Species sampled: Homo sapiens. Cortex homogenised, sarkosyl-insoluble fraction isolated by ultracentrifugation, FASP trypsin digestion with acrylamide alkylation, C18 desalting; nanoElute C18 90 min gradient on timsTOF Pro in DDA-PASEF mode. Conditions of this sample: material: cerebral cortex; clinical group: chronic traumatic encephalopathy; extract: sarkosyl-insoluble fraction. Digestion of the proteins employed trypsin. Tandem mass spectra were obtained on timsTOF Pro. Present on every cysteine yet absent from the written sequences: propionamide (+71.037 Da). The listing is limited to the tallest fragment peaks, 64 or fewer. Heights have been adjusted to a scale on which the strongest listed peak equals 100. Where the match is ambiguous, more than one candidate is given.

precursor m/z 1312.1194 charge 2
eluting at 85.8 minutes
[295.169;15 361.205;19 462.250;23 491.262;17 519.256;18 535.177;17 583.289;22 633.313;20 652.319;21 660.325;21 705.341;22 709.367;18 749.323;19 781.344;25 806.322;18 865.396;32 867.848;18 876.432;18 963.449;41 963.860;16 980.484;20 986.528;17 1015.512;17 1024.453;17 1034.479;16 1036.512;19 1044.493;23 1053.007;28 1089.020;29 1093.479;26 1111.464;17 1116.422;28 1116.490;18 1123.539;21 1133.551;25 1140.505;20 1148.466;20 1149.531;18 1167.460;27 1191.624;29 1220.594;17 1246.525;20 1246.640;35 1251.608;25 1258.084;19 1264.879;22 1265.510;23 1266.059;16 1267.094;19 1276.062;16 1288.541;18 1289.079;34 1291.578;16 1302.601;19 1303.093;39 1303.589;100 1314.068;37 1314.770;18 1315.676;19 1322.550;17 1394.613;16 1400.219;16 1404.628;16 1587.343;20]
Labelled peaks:
462.250 y3 +CIR
963.449 y8
1133.551 y10 +GL
1246.640 y11 +L
1053.007 y19++
519.256 b5
705.341 b6 +W
1044.493 y19-NH3++
491.262 a5
1303.589 precursor-NH3++
Top hit: GQVYAWGLDSDGQLGLVGSEECIR (confidence 90%)
Error: -5.4 ppm
Protein: Probable E3 ubiquitin-protein ligase HERC4 (HERC4, Q5GLZ8)
Protein positions: 103-126
Protein's organism: Homo sapiens